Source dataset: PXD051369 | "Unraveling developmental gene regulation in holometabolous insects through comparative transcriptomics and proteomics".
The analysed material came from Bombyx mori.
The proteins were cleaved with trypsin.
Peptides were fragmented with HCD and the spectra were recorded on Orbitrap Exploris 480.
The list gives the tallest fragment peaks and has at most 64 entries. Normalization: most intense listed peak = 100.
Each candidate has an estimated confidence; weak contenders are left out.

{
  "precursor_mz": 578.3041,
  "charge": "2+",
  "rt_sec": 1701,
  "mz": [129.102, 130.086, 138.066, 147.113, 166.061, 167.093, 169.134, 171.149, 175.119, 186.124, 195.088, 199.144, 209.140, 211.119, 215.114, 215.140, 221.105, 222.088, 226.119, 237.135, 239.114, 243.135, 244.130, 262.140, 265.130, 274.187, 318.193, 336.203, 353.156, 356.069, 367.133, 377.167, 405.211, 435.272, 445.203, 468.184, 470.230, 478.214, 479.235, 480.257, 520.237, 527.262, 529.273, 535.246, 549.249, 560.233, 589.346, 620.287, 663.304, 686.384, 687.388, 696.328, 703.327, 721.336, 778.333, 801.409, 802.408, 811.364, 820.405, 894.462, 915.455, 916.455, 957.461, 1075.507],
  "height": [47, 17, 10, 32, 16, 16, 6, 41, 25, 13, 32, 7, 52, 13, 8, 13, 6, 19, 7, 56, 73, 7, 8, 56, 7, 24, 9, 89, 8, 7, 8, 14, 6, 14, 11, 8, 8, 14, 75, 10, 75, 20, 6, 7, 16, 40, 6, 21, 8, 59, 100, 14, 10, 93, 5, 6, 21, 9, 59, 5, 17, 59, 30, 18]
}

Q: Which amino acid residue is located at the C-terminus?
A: K, that is, lysine.

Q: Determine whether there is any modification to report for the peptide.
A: No, there is none to report.

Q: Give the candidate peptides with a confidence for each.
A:
  VVHVTAATDDK (very high)

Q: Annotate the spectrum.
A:
147.113,y1
262.140,y2
377.167,y3
478.214,y4
549.249,y5
620.287,y6
721.336,y7
820.405,y8
957.461,y9
479.235,y9^2
199.144,b2
336.203,b3
435.272,b4
894.462,b9
129.102,y1-H2O
130.086,y1-NH3
244.130,y2-H2O
703.327,y7-H2O
470.230,y9-H2O^2
318.193,b3-H2O
589.346,b6-H2O
171.149,a2
209.140,int. VH-CO
237.135,int. VH

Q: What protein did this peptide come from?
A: Transcription factor BTF3 (101747148, A0A8R2C9N9), residues 27 to 37.

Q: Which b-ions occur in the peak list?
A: b2, b3, b4 and b9.